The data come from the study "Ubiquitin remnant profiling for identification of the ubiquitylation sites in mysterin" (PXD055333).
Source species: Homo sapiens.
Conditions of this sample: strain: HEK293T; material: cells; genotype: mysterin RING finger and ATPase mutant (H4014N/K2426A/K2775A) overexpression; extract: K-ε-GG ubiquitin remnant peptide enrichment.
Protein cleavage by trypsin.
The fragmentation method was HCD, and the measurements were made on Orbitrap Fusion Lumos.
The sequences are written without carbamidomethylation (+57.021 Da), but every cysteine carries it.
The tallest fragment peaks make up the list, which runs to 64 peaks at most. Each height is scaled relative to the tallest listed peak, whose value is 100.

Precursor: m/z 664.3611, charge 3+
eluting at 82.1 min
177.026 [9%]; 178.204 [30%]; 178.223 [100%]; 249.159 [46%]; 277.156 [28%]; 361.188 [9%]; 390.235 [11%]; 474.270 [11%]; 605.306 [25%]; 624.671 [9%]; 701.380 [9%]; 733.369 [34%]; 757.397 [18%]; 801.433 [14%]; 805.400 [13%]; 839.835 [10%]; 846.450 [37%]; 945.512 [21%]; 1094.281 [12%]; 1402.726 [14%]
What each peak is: 361.188 [y3 +EGR], 474.270 [y4 +L], 605.306 [y5 +M], 733.369 [y6 +Q], 846.450 [y7 +L], 945.512 [y8 +V], 1402.726 [y11 +NTK(+114.04)], 801.433 [y13 2+ +AQ], 277.156 [b2 +LY], 390.235 [b3 +L], 757.397 [y12-NH3 2+], 249.159 [a2]
First choice: LYLAQNTK(+114.04)VLQMLEGR
Posterior probability: 99%
Modified residues: a diglycine remnant of ubiquitin on K8 | Theoretical neutral mass: 1990.0670 Da | Share of listed intensity explained: 58% | Bond coverage: 9 of 15 | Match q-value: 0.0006 | Source protein: LisH domain-containing protein ARMC9 (ARMC9, Q7Z3E5) | Residues: 406-421 | Precursor neutral mass: 1990.061 Da